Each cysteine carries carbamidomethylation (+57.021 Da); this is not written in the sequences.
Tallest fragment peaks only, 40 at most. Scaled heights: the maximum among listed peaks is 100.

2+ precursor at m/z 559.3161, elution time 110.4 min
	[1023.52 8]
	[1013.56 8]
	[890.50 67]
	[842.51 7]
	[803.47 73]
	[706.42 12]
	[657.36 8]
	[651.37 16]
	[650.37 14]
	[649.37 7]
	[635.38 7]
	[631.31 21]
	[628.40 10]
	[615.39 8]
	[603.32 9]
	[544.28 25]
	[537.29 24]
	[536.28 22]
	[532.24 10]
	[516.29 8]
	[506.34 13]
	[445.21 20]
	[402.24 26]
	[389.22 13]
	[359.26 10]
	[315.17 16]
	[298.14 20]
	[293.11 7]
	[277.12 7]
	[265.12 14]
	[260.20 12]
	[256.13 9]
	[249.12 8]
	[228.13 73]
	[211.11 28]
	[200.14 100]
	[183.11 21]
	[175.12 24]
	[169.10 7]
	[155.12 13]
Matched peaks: 260.20 y2 +IK; 359.26 y3 +V; 506.34 y4 +F; 635.38 y5 +E; 706.42 y6 +A; 803.47 y7 +P; 402.24 y7(2+); 890.50 y8 +S; 228.13 b2 +NL; 315.17 b3 +S; 211.11 b2-NH3; 298.14 b3-NH3; 200.14 a2; 169.10 int. PA; 249.12 int. EF-CO; 256.13 int. SPA; 277.12 int. EF; 445.21 int. PAEF; 544.28 int. PAEFV; 657.36 int. PAEFVI
ID: NLSPAEFVIK - 99%
Modified residues: none | Calculated monoisotopic mass: 1116.6179 Da | Error: -0.2 ppm | Bond coverage: 7 of 9 | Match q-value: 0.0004 | Protein match: Signal recognition particle protein (ffh, O67615) | Protein's organism: Aquifex aeolicus

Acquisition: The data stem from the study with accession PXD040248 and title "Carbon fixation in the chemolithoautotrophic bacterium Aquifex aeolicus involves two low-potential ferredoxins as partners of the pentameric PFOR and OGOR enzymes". The biological material was derived from Aquifex aeolicus. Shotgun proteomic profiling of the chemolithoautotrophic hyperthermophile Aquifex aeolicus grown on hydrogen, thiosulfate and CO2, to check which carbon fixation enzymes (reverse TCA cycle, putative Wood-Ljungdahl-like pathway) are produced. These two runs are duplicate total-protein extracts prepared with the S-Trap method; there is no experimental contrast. The sample: strain: VF5; material: cells; medium: SME mineral medium with thiosulfate under H2/CO2; time: late exponential phase; extract: total protein extract (5% SDS), S-Trap digestion. Digestion of the proteins employed trypsin. The peptide ions were fragmented by HCD; the mass spectrometer was Q Exactive.